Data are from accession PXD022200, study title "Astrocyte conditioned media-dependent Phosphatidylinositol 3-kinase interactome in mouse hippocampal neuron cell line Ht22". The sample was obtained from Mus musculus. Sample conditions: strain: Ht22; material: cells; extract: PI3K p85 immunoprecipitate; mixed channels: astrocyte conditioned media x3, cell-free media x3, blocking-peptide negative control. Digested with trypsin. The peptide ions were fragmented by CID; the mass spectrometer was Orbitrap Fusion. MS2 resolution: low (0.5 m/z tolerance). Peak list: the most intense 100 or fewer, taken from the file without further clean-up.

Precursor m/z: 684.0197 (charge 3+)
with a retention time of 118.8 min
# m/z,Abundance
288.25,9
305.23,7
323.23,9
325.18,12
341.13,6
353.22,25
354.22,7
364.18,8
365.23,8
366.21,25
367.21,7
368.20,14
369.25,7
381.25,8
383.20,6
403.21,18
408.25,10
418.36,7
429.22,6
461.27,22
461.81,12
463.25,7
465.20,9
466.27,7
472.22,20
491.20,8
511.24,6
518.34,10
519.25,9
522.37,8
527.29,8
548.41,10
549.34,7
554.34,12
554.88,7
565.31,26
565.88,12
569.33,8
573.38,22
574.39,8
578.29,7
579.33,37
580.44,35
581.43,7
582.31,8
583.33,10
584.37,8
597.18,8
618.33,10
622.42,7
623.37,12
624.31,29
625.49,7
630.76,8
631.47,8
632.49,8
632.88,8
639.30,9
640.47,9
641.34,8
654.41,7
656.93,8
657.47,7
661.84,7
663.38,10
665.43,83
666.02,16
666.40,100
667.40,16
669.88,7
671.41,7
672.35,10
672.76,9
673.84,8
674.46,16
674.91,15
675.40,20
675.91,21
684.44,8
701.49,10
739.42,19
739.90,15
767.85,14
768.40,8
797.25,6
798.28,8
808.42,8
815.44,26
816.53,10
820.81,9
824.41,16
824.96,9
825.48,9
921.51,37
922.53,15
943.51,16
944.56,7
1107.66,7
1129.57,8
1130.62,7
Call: (itraq8)-IM(ox)ENIWQNQGLDLR, firm
Elemental formula: C82[13C]7H144N25[15N]O27S | Mass error: -12.1 ppm | Cleavages seen: 10 of 13 | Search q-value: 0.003 | Source protein: Phosphatidylinositol 4,5-bisphosphate 3-kinase catalytic subunit alpha isoform (Pik3ca, P42337) | Protein's organism: Mus musculus | Observed mass: 2049.037 Da
Ions assigned: 288.25 is y2, 403.21 is y3, 408.25 is y7++, 418.36 is b1, 472.22 is y8++, 565.31 is b2 or y9++, 573.38 is y5, 574.39 is y5 isotope, 618.33 is b7++, 666.40 is a3, 675.40 is b8++, 701.49 is y6, 739.42 is b9++, 767.85 is b10++, 808.42 is b4, 815.44 is y7, 816.53 is y7 isotope, 824.41 is b11++, 921.51 is b5, 922.53 is b5 isotope, 943.51 is y8, 944.56 is y8 isotope, 1107.66 is b6, 1129.57 is y9, 1130.62 is y9 isotope